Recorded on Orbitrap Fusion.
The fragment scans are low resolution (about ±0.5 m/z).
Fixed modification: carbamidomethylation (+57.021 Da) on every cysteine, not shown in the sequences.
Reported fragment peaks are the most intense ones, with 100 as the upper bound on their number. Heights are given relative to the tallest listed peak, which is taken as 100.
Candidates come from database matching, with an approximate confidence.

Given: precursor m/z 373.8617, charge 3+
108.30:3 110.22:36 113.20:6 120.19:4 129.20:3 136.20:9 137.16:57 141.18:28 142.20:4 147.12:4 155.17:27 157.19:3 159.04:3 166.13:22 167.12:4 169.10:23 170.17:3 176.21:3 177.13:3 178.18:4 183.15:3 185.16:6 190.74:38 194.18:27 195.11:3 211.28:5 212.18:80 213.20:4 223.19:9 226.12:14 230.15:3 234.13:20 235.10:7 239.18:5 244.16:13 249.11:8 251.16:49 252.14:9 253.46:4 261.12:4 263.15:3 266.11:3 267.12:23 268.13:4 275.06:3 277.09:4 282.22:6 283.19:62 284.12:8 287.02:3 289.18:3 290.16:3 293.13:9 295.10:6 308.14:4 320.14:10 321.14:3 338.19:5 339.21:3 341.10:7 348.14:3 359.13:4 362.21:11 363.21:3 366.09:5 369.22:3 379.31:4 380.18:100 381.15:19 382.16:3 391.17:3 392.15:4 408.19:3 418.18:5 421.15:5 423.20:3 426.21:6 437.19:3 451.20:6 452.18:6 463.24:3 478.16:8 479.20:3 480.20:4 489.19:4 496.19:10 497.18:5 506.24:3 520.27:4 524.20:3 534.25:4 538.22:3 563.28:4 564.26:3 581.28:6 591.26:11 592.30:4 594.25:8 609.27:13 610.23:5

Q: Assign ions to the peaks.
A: 155.17 y1 +K[Label:13C(6)15N(2)] | 212.18 y2 +G | 283.19 y3 +A | 251.16 b2 +IH | 451.20 b4 +EA | 226.12 b4²⁺ | 609.27 b6 +TG | 137.16 y1-H2O | 194.18 y2-H2O | 591.26 b6-H2O | 223.19 a2 | 190.74 b3²⁺ or y4²⁺ | 380.18 b3 or y4 | 110.22 Imm-H | 592.30 b6-H2O 13C | 610.23 b6 13C

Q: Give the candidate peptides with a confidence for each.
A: IHEATGMPAGK[Label:13C(6)15N(2)], very high

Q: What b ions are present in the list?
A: b2, b4 and b6.